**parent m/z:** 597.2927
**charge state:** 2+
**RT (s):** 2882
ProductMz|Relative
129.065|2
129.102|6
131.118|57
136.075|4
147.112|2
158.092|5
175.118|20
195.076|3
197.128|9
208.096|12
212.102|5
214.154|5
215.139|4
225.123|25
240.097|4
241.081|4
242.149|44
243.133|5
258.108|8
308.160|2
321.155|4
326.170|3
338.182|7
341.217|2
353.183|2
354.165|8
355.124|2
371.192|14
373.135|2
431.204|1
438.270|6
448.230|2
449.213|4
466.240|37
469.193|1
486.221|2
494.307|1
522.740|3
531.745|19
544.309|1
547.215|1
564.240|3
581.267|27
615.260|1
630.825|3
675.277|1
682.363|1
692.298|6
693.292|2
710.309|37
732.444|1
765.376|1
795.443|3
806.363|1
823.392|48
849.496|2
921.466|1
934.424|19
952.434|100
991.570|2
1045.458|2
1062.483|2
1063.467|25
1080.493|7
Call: LQELEDQYR, probability 99%
Modified residues: none | Chemical formula: C51H80N14O19 | Monoisotopic mass: 1192.5724 Da | Backbone bonds with an ion: 8 of 8 | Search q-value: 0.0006
Marked peaks: 175.118 = y1, 338.182 = y2, 466.240 = y3, 581.267 = y4, 710.309 = y5, 823.392 = y6, 952.434 = y7, 1080.493 = y8, 242.149 = b2, 371.192 = b3, 158.092 = y1-17, 321.155 = y2-17, 448.230 = y3-18, 449.213 = y3-17, 564.240 = y4-17, 692.298 = y5-18, 806.363 = y6-17, 934.424 = y7-18, 1062.483 = y8-18, 1063.467 = y8-17, 531.745 = y8-18^2+, 225.123 = b2-17, 353.183 = b3-18, 354.165 = b3-17, 214.154 = a2, 215.139 = internal EL-28, 240.097 = internal QE-18, 243.133 = internal EL, 258.108 = internal QE, 355.124 = internal EDQ-18, 373.135 = internal EDQ, 486.221 = internal LEDQ, 136.075 = immonium Y

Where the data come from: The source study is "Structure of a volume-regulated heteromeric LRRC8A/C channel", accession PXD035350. The study covers Homo sapiens and Mus musculus. Digestion protease: trypsin. Data acquired on Orbitrap Exploris 480.